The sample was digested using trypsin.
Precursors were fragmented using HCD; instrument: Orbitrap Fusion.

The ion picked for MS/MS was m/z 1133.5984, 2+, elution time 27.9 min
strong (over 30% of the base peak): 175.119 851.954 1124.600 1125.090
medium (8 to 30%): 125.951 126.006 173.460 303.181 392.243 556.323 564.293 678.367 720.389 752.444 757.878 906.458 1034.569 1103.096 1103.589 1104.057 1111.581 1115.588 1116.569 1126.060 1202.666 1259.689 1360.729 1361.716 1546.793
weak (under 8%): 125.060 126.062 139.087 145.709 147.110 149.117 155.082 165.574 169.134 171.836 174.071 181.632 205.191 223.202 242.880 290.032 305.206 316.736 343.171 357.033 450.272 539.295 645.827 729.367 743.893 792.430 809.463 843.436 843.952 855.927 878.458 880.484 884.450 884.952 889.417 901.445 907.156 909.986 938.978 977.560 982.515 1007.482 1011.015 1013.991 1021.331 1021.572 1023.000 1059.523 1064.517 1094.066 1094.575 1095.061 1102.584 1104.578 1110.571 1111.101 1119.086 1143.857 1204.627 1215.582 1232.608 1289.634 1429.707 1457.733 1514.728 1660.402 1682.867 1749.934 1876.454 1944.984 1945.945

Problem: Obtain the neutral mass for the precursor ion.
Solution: The calculation (m/z − 1.00728) × 2 returns 2265.182 Da.

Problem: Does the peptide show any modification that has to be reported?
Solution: Yep: an iTRAQ 8-plex tag on the N-terminus.

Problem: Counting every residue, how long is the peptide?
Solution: It has 22 residues.

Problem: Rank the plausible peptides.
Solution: (itraq8)-SGDRGETGPAGPAGPVGPVGAR - 0.99

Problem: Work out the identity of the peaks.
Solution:
y1+	175.119
y3+	303.181
y6+	556.323
y8+	752.444
y9+	809.463
y10+	880.484
y11+	977.560
y12+	1034.569
y14+	1202.666
y15+	1259.689
y16+	1360.729
y18+	1546.793
y19++	851.954
b1+	392.243
b3+	564.293
b4+	720.389
b6+	906.458
b8+	1064.517
b10+	1232.608
b11+	1289.634
b13+	1457.733
b13++	729.367
b14+	1514.728
b14++	757.878
b16++	855.927
b17++	884.450
b19++	982.515
b20++	1011.015
y6-NH3+	539.295
y9-NH3+	792.430
y19-NH3++	843.436
b6-NH3+	889.417
b10-NH3+	1215.582
a6+	878.458
a10+	1204.627
p-H2O++	1124.600
p-NH3++	1125.090
int GP	155.082
int RGE	343.171
int PVGPV	450.272
b17++ isotope	884.952

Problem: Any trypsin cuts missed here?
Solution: Count: 1. Location: after R4.

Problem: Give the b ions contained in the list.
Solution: b1, b3, b4, b6, b8, b10, b11, b13, b14, b16, b17, b19 and b20.

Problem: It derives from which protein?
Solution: Alpha1 chain of type I collagen (COL1A1, A0A1S7J210), residues 1065 to 1086.